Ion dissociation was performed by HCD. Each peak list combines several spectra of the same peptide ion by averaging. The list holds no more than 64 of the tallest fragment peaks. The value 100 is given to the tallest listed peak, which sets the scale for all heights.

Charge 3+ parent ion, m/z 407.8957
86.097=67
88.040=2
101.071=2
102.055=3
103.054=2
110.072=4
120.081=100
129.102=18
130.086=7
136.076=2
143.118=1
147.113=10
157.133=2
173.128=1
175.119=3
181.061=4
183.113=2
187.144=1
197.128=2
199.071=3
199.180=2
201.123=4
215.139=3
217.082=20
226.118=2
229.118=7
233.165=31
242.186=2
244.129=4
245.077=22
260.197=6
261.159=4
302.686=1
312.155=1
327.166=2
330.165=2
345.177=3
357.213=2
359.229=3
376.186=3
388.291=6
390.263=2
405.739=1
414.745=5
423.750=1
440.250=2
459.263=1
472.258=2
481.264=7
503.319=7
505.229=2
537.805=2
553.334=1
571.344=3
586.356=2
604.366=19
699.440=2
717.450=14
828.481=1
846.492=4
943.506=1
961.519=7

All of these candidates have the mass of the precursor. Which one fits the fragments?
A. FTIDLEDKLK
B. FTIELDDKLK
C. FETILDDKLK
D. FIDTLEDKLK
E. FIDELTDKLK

Answer: E

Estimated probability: 99%
Fragment matches: 86.097 (imm(L/I)) | 88.040 (imm(D)) | 102.055 (imm(E)) | 120.081 (imm(F)) | 129.102 (y1-H2O) | 130.086 (y1-NH3) | 147.113 (y1) | 187.144 (int. LT-CO) | 197.128 (int. LT-H2O) | 199.071 (int. TD-H2O) | 201.123 (int. ID-CO) | 215.139 (int. LT) | 217.082 (int. TD) | 229.118 (int. ID) | 233.165 (a2) | 242.186 (y2-H2O) | 244.129 (int. DK) | 245.077 (int. DE) | 260.197 (y2) | 261.159 (b2) | 302.686 (y5^2) | 312.155 (int. LTD-H2O) | 327.166 (int. TDK-H2O) | 330.165 (int. LTD) | 345.177 (int. TDK) | 357.213 (int. DKL) | 359.229 (y6^2) | 376.186 (b3) | 388.291 (y3) | 414.745 (y7-H2O^2) | 423.750 (y7^2) | 472.258 (y8-H2O^2) | 481.264 (y8^2) | 503.319 (y4) | 505.229 (b4) | 537.805 (y9^2) | 586.356 (y5-H2O) | 604.366 (y5) | 699.440 (y6-H2O) | 717.450 (y6) | 828.481 (y7-H2O) | 846.492 (y7) | 943.506 (y8-H2O) | 961.519 (y8)